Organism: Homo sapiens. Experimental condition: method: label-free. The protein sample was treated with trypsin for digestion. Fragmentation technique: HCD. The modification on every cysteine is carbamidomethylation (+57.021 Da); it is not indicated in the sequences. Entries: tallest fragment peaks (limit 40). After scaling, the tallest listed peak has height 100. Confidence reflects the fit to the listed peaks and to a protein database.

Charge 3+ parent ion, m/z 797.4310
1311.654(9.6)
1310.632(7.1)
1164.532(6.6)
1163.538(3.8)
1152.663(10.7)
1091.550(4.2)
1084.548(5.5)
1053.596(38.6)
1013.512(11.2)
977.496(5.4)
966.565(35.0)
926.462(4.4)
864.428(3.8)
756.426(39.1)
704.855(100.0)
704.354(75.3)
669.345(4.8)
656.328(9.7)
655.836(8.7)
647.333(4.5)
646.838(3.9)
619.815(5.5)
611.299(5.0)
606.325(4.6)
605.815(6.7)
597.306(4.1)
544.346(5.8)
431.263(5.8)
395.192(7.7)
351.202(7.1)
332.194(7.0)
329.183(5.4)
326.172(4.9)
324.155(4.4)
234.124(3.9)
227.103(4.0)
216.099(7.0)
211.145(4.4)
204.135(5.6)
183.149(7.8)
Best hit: KNTDKNYLNFVSPLPDIVGQK - high, 99%
Formula: C108H172N28O33
Mass error: +2.9 ppm
Cleavages seen: 9 of 20
Source protein: Zinc finger protein 281 (ZNF281, Q9Y2X9)
Protein positions: 473-493
Observed mass: 2389.271 Da
Stretches of unproven order: K1-Y7, L8-N9, P13-L14, P15-D16, G19-K21
Fragment annotation:
332.194  y(3)
431.263  y(4)
544.346  y(5)
756.426  y(7)
966.565  y(9)
1053.596  y(10)
1152.663  y(11)
864.428  b(7)
1091.550  b(9)
619.815  b(10)++
669.345  b(11)++
611.299  b(10)-NH3++
704.354  b(12)-NH3++
183.149  internal PL-CO
211.145  internal PL
216.099  internal NT
326.172  internal LPD
704.855  b(12)-NH3++ isotope